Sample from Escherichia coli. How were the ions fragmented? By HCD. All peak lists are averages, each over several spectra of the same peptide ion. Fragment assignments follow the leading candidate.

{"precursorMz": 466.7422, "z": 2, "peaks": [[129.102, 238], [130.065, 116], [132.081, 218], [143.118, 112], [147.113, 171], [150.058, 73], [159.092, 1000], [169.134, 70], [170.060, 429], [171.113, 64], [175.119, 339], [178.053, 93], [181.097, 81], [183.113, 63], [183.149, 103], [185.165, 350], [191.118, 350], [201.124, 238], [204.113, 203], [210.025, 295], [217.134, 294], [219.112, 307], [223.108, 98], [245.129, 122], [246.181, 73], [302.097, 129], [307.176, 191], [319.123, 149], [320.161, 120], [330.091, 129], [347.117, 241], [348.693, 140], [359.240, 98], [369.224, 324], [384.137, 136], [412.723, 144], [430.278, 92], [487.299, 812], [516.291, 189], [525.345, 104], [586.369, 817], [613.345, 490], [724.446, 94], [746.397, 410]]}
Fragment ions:
- 175.119: y1
- 359.240: y3
- 430.278: y4
- 487.299: y5
- 586.369: y6
- 746.397: y7
- 347.117: b2
- 319.123: a2
- 159.092: W immonium
Interpretation: WC[Carbamidomethyl]VGAALR 0.99
Formula: C41H65N13O10S
Matched intensity: 38%
Cleavages seen: 6 of 7